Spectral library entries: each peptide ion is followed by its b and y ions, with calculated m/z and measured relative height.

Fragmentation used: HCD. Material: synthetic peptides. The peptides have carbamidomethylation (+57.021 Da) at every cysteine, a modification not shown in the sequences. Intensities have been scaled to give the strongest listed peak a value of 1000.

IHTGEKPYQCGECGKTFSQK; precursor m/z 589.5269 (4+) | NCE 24
peak 147.11 I=37 y1; peak 251.15 I=371 b2; peak 352.20 I=54 b3; peak 362.20 I=10 y3; peak 478.24 I=50 y8++; peak 563.92 I=33 y14+++
peak 571.27 I=40 y10++; peak 610.32 I=38 y5; peak 651.28 I=44 y11++; peak 668.64 I=131 y17+++; peak 700.82 I=31 b12++; peak 702.32 I=1000 y18+++
peak 715.31 I=18 y12++; peak 737.00 I=19 b19+++; peak 748.01 I=46 y19+++; peak 845.37 I=45 y14++

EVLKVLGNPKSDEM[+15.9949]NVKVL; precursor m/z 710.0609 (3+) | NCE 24
peak 132.10 I=144 y1; peak 229.12 I=576 b2; peak 231.17 I=443 y2; peak 342.20 I=221 b3; peak 359.27 I=477 y3; peak 458.33 I=44 y4
peak 470.30 I=116 b4; peak 539.83 I=35 b10++; peak 569.37 I=226 b5; peak 583.35 I=47 b11++; peak 638.33 I=266 y11++; peak 640.86 I=148 b12++
peak 682.45 I=246 b6; peak 705.39 I=281 b13++; peak 719.41 I=76 y6; peak 723.87 I=279 y13++; peak 739.47 I=79 b7; peak 778.90 I=287 b14++
peak 780.41 I=409 y14++; peak 829.94 I=591 y15++; peak 835.92 I=582 b15++; peak 848.45 I=87 y7; peak 853.51 I=299 b8; peak 885.46 I=1000 b16++
peak 893.99 I=415 y16++; peak 949.51 I=434 b17++; peak 950.53 I=291 y17++; peak 963.48 I=45 y8; peak 1050.51 I=246 y9; peak 1078.66 I=36 b10
peak 1275.66 I=35 y11

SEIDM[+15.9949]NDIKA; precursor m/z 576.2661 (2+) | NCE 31
peak 217.08 I=1000 b2; peak 218.15 I=421 y2; peak 330.17 I=54 b3; peak 331.23 I=178 y3; peak 411.69 I=26 y7++; peak 445.19 I=38 b4
peak 446.26 I=36 y4; peak 468.23 I=94 y8++; peak 560.30 I=112 y5; peak 707.34 I=229 y6; peak 821.30 I=81 b7; peak 822.37 I=807 y7
peak 935.45 I=688 y8

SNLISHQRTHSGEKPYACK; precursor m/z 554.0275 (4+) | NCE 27
peak 147.11 I=44 y1; peak 202.08 I=520 b2; peak 315.17 I=221 b3; peak 319.65 I=198 y5++; peak 520.25 I=70 y9++; peak 521.26 I=70 y13+++
peak 525.94 I=69 b14+++; peak 541.24 I=68 y4; peak 566.94 I=163 y14+++; peak 588.78 I=44 y10++; peak 595.95 I=741 y15+++; peak 631.32 I=107 b11++
peak 633.65 I=990 y16+++; peak 638.30 I=190 y5; peak 639.30 I=89 y11++; peak 671.34 I=1000 y17+++; peak 689.67 I=51 b18+++; peak 709.36 I=129 y18+++
peak 724.36 I=112 b13++; peak 780.40 I=47 b7; peak 788.40 I=128 b14++; peak 893.43 I=66 y15++

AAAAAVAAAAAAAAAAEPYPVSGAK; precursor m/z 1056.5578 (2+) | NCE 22
peak 362.20 I=232 y4; peak 558.32 I=376 y6; peak 597.34 I=334 b8; peak 668.37 I=328 b9; peak 739.41 I=742 b10; peak 810.45 I=781 b11
peak 818.44 I=952 y8; peak 881.48 I=852 b12; peak 914.48 I=219 y21++; peak 947.48 I=888 y9; peak 952.52 I=970 b13; peak 1018.52 I=1000 y10
peak 1023.56 I=864 b14; peak 1089.56 I=887 y11; peak 1094.60 I=542 b15; peak 1160.59 I=898 y12; peak 1231.63 I=736 y13; peak 1302.67 I=373 y14
peak 1373.71 I=304 y15

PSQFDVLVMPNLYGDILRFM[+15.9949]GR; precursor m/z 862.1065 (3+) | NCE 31
peak 175.12 I=21 y1; peak 185.09 I=116 b2; peak 313.15 I=331 b3; peak 454.76 I=69 y7++; peak 460.22 I=152 b4; peak 575.25 I=389 b5
peak 674.31 I=166 b6; peak 784.41 I=572 y13++; peak 787.40 I=145 b7; peak 849.93 I=695 y14++; peak 886.47 I=109 b8; peak 899.46 I=820 y15++
peak 908.51 I=65 y7; peak 956.00 I=1000 y16++; peak 1005.54 I=446 y17++; peak 1017.51 I=45 b9; peak 1063.05 I=590 y18++; peak 1136.58 I=456 y19++
peak 1200.61 I=86 y20++; peak 1244.13 I=108 y21++